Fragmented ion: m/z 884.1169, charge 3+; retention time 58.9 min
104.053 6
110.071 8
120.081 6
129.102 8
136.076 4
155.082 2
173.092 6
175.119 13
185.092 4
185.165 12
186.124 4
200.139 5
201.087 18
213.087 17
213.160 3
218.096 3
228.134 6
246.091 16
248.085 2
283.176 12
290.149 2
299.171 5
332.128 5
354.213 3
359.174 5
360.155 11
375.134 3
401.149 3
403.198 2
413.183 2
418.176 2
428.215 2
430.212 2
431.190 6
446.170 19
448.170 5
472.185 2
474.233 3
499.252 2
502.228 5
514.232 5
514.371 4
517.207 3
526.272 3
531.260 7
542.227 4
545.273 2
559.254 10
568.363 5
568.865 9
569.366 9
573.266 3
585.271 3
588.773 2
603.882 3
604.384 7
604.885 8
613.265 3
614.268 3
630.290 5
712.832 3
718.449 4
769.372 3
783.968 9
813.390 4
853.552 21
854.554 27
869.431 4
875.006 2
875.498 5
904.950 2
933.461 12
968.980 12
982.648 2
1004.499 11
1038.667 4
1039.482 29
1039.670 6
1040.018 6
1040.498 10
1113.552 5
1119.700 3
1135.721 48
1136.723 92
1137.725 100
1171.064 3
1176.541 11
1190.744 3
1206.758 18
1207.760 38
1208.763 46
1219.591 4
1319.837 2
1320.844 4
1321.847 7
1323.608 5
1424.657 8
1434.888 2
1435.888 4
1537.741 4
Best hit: IVPDFAAAGASIITFHPEASEHVDR, very strong, 99%
Mods: none
Precursor error: +3.8 ppm
Share of listed intensity explained: 19%
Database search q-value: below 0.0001
Neutral mass: 2649.329 Da
Residues the ladder does not order: I1-V2, S11-I12, P17-E18, A19-E21, H22-V23
Fragment assignments:
* 110.071 = H immonium
* 120.081 = F immonium
* 175.119 = y1
* 185.165 = a2
* 213.160 = b2
* 290.149 = y2
* 526.272 = y4
* 588.773 = y10²⁺
* 712.832 = y12²⁺
* 769.372 = y13²⁺
* 813.390 = y7
* 869.431 = y15²⁺
* 904.950 = y16²⁺
* 933.461 = y17²⁺
* 968.980 = y18²⁺
* 1004.499 = y19²⁺
* 1039.482 = y9
* 1040.018 = y20²⁺
* 1113.552 = y21²⁺
* 1171.064 = y22²⁺
* 1176.541 = y10
* 1219.591 = y23²⁺
* 1323.608 = y11
* 1424.657 = y12
* 1537.741 = y13
Another precursor seems to contribute: AEMNIAPGKPLELLLR/2 at m/z 883.01, with b2 201.087, b3 332.128, b4 446.170, y4 514.371, b5 559.254, b6 630.290, y7 853.552, y9 1038.667, y10 1135.721, y11 1206.758, y12 1319.837

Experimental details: enzyme=trypsin. MS2 fragmentation method: HCD.